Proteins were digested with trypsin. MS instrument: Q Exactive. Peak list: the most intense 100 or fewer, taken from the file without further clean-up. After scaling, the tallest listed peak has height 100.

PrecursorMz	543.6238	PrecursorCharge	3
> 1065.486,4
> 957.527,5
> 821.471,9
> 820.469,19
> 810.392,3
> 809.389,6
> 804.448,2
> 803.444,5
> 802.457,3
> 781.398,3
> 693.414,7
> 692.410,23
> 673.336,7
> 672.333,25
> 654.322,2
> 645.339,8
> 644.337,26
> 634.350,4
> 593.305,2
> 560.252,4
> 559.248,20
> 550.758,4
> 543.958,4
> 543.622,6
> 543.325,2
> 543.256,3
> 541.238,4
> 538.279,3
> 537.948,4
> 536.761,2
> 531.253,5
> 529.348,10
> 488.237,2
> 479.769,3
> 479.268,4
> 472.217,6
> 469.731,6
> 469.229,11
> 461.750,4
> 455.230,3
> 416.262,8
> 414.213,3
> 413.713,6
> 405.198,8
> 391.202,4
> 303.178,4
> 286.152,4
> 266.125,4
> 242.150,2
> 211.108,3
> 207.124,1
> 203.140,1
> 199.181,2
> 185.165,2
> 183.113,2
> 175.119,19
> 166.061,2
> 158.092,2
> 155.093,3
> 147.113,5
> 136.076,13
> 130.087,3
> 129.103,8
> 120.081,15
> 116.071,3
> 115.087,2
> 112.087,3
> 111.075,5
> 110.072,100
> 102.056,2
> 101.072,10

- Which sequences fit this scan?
  RDAESIHQYLLQR
Match probability: 99%

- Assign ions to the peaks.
  101.072 (immonium Q) | 102.056 (immonium E) | 110.072 (immonium H) | 111.075 (immonium H M+1) | 112.087 (immonium R-NH3) | 136.076 (immonium Y) | 158.092 (y1-NH3) | 175.119 (y1) | 242.150 (int. LQ) | 266.125 (int. HQ) | 286.152 (y2-NH3) | 303.178 (y2) | 405.198 (b7++) | 416.262 (y3) | 469.229 (b8++) | 469.731 (b8++ M+1) | 472.217 (b4) | 479.268 (y7++) | 479.769 (y7++ M+1) | 529.348 (y4) | 531.253 (a5) | 537.948 (parent-NH3+++) | 538.279 (parent-NH3+++ M+1) | 541.238 (b5-H2O) | 543.622 (parent+++) | 543.958 (parent+++ M+1) | 550.758 (b9++) | 559.248 (b5) | 560.252 (b5 M+1) | 644.337 (a6) | 645.339 (a6 M+1) | 654.322 (b6-H2O) | 672.333 (b6) | 673.336 (b6 M+1) | 692.410 (y5) | 693.414 (y5 M+1) | 781.398 (a7) | 803.444 (y6-NH3) | 804.448 (y6-NH3 M+1) | 809.389 (b7) | 810.392 (b7 M+1) | 820.469 (y6) | 821.471 (y6 M+1) | 957.527 (y7)

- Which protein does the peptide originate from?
  Aminopeptidase (NPEPPS, A0A5F5PJE0), residues 942 to 954.